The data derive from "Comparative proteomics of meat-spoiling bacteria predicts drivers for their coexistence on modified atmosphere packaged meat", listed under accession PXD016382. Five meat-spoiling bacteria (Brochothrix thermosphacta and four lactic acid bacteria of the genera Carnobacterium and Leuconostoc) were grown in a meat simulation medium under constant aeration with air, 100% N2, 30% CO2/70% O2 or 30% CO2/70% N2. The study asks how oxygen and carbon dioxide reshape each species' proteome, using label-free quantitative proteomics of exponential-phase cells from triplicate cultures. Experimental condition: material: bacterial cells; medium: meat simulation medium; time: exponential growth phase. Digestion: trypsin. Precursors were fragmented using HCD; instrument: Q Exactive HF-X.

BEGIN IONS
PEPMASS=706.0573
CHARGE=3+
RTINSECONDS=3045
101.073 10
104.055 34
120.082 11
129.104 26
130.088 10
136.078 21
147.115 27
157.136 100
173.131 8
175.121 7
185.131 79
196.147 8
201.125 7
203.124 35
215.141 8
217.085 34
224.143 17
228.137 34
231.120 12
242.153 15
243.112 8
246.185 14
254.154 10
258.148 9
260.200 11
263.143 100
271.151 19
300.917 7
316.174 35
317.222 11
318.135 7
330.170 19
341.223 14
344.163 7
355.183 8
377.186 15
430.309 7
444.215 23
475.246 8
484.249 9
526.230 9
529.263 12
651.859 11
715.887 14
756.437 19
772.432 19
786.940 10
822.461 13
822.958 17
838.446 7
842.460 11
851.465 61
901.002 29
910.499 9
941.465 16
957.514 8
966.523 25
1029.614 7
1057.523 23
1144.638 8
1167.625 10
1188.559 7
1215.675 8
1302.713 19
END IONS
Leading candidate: AIMVGTLQSADNDKLELAVK
How sure: 0.99
Mods: none
Elemental formula: C91H158N24O31S
Theoretical neutral mass: 2115.1246 Da
Precursor mass error: +12.0 ppm
Intensity explained: 55%
Taxon: Carnobacterium divergens
Neutral mass: 2115.150 Da
Residues whose order the peaks leave open: A1-I2, N12-E16
Marked peaks:
- 101.073: imm Q
- 104.055: imm M
- 129.104: y1-H2O
- 130.088: y1-NH3
- 147.115: y1
- 157.136: a2
- 185.131: b2
- 203.124: internal-MV-CO
- 215.141: internal-TL
- 231.120: internal-MV
- 242.153: internal-LQ
- 246.185: y2
- 258.148: internal-VGT
- 316.174: b3
- 317.222: y3
- 430.309: y4
- 651.859: y12^2
- 715.887: y13^2
- 772.432: y14^2
- 822.958: y15^2
- 842.460: y16-H2O^2
- 851.465: y16^2
- 901.002: y17^2
- 957.514: y18-H2O^2
- 966.523: y18^2
- 1029.614: y9
- 1144.638: y10
- 1215.675: y11
- 1302.713: y12